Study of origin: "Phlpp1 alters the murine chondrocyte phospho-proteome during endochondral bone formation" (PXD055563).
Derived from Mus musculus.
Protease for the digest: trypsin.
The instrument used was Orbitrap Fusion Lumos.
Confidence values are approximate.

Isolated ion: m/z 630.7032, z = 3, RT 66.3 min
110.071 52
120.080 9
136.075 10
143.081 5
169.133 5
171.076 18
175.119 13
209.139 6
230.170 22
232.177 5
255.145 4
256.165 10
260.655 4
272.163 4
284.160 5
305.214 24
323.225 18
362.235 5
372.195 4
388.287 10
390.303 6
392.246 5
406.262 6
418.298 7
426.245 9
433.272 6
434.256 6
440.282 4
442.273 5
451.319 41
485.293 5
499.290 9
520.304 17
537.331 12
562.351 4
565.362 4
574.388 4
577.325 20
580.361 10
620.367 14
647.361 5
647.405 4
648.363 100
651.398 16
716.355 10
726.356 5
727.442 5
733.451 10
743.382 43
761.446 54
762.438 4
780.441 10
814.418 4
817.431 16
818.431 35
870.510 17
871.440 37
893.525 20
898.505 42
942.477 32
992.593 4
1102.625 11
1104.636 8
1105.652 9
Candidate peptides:
1. (tmtpro)-SQQLHVLEAEK(tmtpro) (secure, 99%)
Modifications: a TMTpro tag on the N-terminus and a TMTpro tag on K11; Elemental formula: C71[13C]14H142N18[15N]4O25; Mass error: +0.5 ppm; Order not fixed by the main ion series: none
Annotation:
110.071 52 imm. H
120.080 9 none
136.075 10 none
143.081 5 none
169.133 5 none
171.076 18 none
175.119 13 none
209.139 6 none
230.170 22 none
232.177 5 none
255.145 4 none
256.165 10 none
260.655 4 none
272.163 4 none
284.160 5 none
305.214 24 tag ion
323.225 18 none
362.235 5 none
372.195 4 none
388.287 10 none
390.303 6 none
392.246 5 b(1)+
406.262 6 none
418.298 7 none
426.245 9 none
433.272 6 none
434.256 6 none
440.282 4 none
442.273 5 none
451.319 41 y(1)+
485.293 5 none
499.290 9 b(6)++
520.304 17 b(2)+
537.331 12 none
562.351 4 y(2)-H2O+
565.362 4 none
574.388 4 none
577.325 20 none
580.361 10 y(2)+
620.367 14 a(3)+
647.361 5 b(9)-NH3++
647.405 4 none
648.363 100 b(3)+
651.398 16 y(3)+
716.355 10 none
726.356 5 none
727.442 5 none
733.451 10 a(4)+
743.382 43 none
761.446 54 b(4)+
762.438 4 y(4)-H2O+
780.441 10 y(4)+
814.418 4 none
817.431 16 none
818.431 35 none
870.510 17 a(5)+
871.440 37 none
893.525 20 y(5)+
898.505 42 b(5)+
942.477 32 none
992.593 4 y(6)+
1102.625 11 none
1104.636 8 none
1105.652 9 none